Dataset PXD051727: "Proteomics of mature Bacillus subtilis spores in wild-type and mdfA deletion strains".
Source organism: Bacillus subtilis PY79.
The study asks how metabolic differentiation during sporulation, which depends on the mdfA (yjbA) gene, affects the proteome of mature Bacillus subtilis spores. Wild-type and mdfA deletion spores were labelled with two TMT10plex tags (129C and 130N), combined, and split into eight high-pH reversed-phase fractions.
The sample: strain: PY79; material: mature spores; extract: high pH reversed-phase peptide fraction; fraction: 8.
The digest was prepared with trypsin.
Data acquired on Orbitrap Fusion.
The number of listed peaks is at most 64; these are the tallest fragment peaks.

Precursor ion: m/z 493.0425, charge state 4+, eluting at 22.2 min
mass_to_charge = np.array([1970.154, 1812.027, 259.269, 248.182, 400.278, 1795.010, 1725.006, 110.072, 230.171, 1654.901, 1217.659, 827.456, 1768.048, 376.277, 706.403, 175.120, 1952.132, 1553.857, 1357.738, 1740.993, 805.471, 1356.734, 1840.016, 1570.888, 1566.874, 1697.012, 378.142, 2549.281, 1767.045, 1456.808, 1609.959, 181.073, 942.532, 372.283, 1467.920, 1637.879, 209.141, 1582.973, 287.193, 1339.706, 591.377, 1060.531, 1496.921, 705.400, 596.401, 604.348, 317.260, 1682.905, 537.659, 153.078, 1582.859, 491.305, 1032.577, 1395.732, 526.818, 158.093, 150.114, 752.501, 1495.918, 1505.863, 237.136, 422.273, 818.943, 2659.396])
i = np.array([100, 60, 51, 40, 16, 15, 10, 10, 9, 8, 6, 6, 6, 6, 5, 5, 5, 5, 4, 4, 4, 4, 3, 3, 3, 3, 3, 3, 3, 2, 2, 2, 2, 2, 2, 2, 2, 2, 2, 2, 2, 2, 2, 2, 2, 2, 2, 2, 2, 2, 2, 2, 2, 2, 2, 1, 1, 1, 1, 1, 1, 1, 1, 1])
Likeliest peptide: (+229.16)-GLPVRGQNSK(+229.16)NNAR
Probability correct: 0.90
PTMs: a TMT 6/10/11-plex tag on the N-terminus and a TMT 6/10/11-plex tag on K10 | Matched intensity: 14% | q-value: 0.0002 | Protein: Small ribosomal subunit protein uS13 (rpsM, P20282) | Order not shown by the fragments: P3-V4, G6-Q7, N8-K10, N12-A13
Matched peaks: y1-NH3 (158.093), y1 (175.120), tag ion (230.171), b1 (287.193), a2 (372.283), b2 (400.278), b4 (596.401), b5 (752.501), y7 (1032.577), y9 (1217.659), y10-NH3 (1356.734), y10-NH3 iso1 (1357.738), a10 (1467.920), b10 (1495.918), b10 iso1 (1496.921), b11 (1609.959)